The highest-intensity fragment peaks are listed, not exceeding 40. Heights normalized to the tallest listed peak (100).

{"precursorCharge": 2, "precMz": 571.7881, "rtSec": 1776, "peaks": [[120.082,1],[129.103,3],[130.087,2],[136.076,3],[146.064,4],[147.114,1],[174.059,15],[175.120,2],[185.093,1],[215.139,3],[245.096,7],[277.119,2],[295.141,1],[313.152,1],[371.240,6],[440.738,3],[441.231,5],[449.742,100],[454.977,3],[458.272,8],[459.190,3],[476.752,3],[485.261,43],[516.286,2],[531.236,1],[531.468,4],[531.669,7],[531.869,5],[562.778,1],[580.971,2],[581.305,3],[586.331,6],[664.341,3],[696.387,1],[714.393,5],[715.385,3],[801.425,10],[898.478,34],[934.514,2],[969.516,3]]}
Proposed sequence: [Acetyl]-MAPSQQSPVR
Confidence: very strong, 99%
Mods: acetylation on the N-terminus | Formula: C47H79N15O16S | Precursor error: +5.8 ppm | Explained intensity: 83% | Cleavages seen: 8 of 9 | Protein's organism: Homo sapiens | Residues the ladder does not order: P8-V9
Ion assignments: 175.12 (y1+) | 371.24 (y3+) | 458.27 (y4+) | 586.33 (y5+) | 714.39 (y6+) | 801.43 (y7+) | 898.48 (y8+) | 449.74 (y8++) | 969.52 (y9+) | 485.26 (y9++) | 174.06 (b1+) | 245.10 (b2+) | 696.39 (y6-H2O+) | 440.74 (y8-H2O++) | 441.23 (y8-NH3++) | 476.75 (y9-NH3++) | 146.06 (a1+) | 562.78 (precursor-H2O++) | 185.09 (int PS) | 295.14 (int PSQ-H2O) | 313.15 (int PSQ)

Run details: Derived from Homo sapiens. Which fragmentation method? HCD.